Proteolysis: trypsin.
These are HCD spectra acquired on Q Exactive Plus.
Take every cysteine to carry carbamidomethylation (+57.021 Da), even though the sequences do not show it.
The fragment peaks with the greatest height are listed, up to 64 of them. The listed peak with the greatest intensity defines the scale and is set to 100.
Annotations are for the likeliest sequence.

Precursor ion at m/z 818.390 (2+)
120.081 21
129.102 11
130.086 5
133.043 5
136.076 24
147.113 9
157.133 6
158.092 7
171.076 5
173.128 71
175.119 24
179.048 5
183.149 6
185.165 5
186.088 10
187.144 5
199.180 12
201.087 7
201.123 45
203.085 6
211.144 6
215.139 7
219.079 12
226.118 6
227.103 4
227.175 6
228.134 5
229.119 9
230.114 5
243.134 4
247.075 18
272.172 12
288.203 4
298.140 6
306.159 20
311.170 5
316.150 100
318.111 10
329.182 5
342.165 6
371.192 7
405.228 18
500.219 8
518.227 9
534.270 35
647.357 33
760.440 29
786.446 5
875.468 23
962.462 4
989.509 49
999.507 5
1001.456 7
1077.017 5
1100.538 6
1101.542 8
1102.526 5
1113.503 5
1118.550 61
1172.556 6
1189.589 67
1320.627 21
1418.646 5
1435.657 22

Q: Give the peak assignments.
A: y1 175.119; y2 306.159; y3 405.228; y4 534.270; y5 647.357; y6 760.440; y7 875.468; y8 989.509; y9 1118.550; y10 1189.589; y11 1320.627; y12 1435.657; b2 201.123; b3 316.150; b5 518.227; y1-NH3 158.092; y9-H2O 1100.538; y10-NH3 1172.556; b3-H2O 298.140; b5-H2O 500.219; a2 173.128; internal II-CO 199.180; internal AE 201.087; internal MA 203.085; internal IE-CO 215.139; internal DM-CO 219.079; internal II 227.175; internal LD 229.119; internal IE 243.134; internal DM 247.075; internal DMA 318.111; y9-H2O 13C 1101.542

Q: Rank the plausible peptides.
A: SLDMAENDIIEVMR
Posterior probability: 0.99

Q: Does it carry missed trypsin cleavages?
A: Count: 0.